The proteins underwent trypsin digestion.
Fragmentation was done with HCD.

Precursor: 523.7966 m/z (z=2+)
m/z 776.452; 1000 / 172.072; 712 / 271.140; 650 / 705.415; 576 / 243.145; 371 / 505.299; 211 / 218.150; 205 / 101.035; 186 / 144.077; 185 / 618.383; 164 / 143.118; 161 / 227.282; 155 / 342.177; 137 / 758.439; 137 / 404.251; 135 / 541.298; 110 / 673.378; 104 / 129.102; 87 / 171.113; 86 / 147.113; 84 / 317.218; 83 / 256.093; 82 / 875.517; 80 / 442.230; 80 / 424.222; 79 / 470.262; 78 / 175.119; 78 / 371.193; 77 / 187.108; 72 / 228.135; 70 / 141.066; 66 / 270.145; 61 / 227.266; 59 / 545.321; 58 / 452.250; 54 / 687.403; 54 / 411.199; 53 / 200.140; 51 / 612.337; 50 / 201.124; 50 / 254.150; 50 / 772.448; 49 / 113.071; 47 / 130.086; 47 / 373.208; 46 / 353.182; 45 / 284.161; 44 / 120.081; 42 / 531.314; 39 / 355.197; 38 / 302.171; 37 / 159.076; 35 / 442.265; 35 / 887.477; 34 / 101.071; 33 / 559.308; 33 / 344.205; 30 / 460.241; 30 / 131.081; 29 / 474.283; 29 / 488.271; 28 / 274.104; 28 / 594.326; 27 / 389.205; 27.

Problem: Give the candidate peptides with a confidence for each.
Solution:
#1 (carb)-GAVASLTSVAK [probable, 90%]

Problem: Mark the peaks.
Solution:
| m/z | ion |
|---|---|
| 147.113 | y1 |
| 218.150 | y2 |
| 317.218 | y3 |
| 404.251 | y4 |
| 505.299 | y5 |
| 618.383 | y6 |
| 705.415 | y7 |
| 776.452 | y8 |
| 875.517 | y9 |
| 101.035 | b1 |
| 172.072 | b2 |
| 271.140 | b3 |
| 342.177 | b4 |
| 129.102 | y1-H2O |
| 130.086 | y1-NH3 |
| 200.140 | y2-H2O |
| 201.124 | y2-NH3 |
| 488.271 | y5-NH3 |
| 687.403 | y7-H2O |
| 344.205 | y7-H2O(2+) |
| 758.439 | y8-H2O |
| 411.199 | b5-H2O |
| 144.077 | a2 |
| 243.145 | a3 |
| 131.081 | internal AS-CO |
| 141.066 | internal AS-H2O |
| 143.118 | internal AV-CO |
| 159.076 | internal AS |
| 171.113 | internal AV |
| 187.108 | internal SV |
| 284.161 | internal SLT-H2O |
| 302.171 | internal SLT |
| 373.208 | internal ASLT |
| 389.205 | internal SLTS |

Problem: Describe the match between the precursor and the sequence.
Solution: The error is +1.8 ppm, given a calculated m/z of 523.7957.